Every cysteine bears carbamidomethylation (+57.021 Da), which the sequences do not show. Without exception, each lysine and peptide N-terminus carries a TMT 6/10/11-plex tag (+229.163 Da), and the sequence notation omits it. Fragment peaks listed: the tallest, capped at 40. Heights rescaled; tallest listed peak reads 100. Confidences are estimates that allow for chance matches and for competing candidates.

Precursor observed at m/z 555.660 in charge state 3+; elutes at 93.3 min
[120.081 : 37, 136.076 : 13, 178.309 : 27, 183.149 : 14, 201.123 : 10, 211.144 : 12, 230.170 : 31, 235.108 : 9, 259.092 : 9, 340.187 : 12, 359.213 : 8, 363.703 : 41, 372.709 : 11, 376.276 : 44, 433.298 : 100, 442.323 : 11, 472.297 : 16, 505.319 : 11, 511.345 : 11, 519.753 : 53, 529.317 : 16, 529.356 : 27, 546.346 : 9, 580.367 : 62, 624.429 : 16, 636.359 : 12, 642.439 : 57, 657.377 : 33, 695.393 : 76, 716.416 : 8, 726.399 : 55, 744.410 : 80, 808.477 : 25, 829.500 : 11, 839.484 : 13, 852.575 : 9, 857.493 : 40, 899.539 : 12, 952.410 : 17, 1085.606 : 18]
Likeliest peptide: ELGQSLLDFGK
Estimated probability: 99%
Molecular formula: C70[13C]8H127N15[15N]2O22 | Calculated monoisotopic mass: 1663.9551 Da | Share of listed intensity explained: 64% | Backbone bonds with an ion: 10 of 10 | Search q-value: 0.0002
Assigned peaks: 120.08 [imm(F)], 201.12 [internal-SL], 230.17 [tag ion], 359.21 [b1], 376.28 [y1], 433.30 [y2], 472.30 [b2], 529.32 [b3], 580.37 [y3], 657.38 [b4], 695.39 [y4], 716.42 [a5], 726.40 [b5-H2O], 744.41 [b5], 808.48 [y5], 829.50 [a6], 839.48 [b6-H2O], 857.49 [b6], 1085.61 [b8]

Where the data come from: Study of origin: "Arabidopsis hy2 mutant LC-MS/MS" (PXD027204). Organism of origin: Arabidopsis thaliana. Seedlings lysed in urea/SDS buffer, FASP digestion, TMT6 labelling, offline pre-fractionation on Ultimate 3000, nano-LC-MS/MS on Orbitrap Fusion Lumos with EASY-nLC; Proteome Discoverer 2.1 and Scaffold Q+. Digest: trypsin. Measured on Orbitrap Fusion Lumos (HCD).